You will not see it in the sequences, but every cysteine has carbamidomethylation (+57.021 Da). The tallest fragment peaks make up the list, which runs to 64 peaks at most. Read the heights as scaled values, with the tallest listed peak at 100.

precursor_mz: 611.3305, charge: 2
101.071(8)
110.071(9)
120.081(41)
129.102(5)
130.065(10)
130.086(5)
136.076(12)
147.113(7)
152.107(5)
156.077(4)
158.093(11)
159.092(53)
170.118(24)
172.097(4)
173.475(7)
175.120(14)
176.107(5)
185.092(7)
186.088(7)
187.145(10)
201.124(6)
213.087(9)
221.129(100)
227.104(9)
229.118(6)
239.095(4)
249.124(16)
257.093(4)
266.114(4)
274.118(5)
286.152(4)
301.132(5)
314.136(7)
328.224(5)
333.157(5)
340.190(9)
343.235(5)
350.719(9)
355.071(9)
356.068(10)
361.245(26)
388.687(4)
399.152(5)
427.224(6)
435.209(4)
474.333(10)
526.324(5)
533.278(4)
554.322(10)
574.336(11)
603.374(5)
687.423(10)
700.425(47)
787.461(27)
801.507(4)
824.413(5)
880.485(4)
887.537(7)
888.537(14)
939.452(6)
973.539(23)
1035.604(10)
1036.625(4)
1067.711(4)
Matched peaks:
ion	m/z
immonium F	120.081
y1-H2O	129.102
y1-NH3	130.086
y1	147.113
immonium W	159.092
internal SP	185.092
a2	221.129
internal PE	227.104
b2	249.124
internal WS	274.118
internal SPE	314.136
internal LK[hydroxyisobutyryl]	328.224
internal PEL	340.190
y2-H2O	343.235
y5^2	350.719
y2	361.245
b3	435.209
y3	474.333
internal PELK[hydroxyisobutyryl]	554.322
y4	603.374
y5	700.425
y6	787.461
y7	973.539
Ranked matches:
1) TFWSPELK[hydroxyisobutyryl]K | probable, 90%
Theoretical neutral mass: 1220.6441 Da; Share of listed intensity explained: 59%; Measured neutral mass: 1220.646 Da; Order taken from the database: T1-F2

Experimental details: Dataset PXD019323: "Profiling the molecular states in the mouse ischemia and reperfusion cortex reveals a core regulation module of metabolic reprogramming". The sample analysed here came from Mus musculus. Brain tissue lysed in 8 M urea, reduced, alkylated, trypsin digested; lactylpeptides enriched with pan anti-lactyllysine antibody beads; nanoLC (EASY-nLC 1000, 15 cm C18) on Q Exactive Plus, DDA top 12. The proteins underwent trypsin digestion. The measurements used Q Exactive Plus as the mass spectrometer and HCD for fragmentation.